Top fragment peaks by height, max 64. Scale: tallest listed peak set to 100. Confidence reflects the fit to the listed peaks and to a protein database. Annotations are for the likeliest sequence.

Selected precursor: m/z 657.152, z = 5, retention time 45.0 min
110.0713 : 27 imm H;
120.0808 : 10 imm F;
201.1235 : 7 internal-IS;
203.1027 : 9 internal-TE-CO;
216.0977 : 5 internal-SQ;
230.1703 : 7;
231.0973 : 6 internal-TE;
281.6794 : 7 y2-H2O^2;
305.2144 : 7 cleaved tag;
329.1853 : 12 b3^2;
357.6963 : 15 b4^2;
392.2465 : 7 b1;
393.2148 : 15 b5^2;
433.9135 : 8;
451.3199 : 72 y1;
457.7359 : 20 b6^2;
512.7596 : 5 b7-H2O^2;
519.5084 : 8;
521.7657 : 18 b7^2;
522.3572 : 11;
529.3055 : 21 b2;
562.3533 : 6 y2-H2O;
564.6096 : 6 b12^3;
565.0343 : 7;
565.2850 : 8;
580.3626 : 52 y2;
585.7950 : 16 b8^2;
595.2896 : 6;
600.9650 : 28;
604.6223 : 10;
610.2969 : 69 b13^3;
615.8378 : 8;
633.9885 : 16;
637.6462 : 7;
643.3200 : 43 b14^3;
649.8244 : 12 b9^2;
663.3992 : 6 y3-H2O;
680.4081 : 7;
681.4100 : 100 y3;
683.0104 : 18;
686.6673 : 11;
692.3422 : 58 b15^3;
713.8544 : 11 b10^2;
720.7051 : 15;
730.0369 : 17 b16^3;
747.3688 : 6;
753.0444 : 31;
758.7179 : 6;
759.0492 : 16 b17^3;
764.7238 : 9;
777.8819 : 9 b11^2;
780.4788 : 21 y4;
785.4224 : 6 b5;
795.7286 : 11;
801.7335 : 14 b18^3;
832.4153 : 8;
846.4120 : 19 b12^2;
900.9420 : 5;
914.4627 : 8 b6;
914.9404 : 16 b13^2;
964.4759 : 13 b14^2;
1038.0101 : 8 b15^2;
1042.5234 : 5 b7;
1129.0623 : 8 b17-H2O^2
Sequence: [TMTpro]-SHQGAEQQQQQHHVFISQVVTEK[TMTpro], 99%
Modifications: a TMTpro tag on the N-terminus and a TMTpro tag on K23; Molecular formula: C130[13C]14H227N39[15N]4O44; Calculated monoisotopic mass: 3280.7198 Da; Matched intensity: 76%; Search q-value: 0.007; From protein: Protein transport protein Sec31A (SEC31A, O94979); Location: 414-436; Species: Homo sapiens

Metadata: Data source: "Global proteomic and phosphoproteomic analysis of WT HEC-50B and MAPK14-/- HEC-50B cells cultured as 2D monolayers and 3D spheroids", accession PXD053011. Sample: Homo sapiens. Recorded for this sample: strain: HEC-50B; material: cells; time: 12 days culture; extract: phosphopeptides (Fe-NTA enrichment); mixed conditions: wild type and MAPK14 knockout, 2D monolayer and 3D spheroid; fraction: 2. Cleavage enzyme: trypsin. Instrument: Orbitrap Exploris 480, HCD.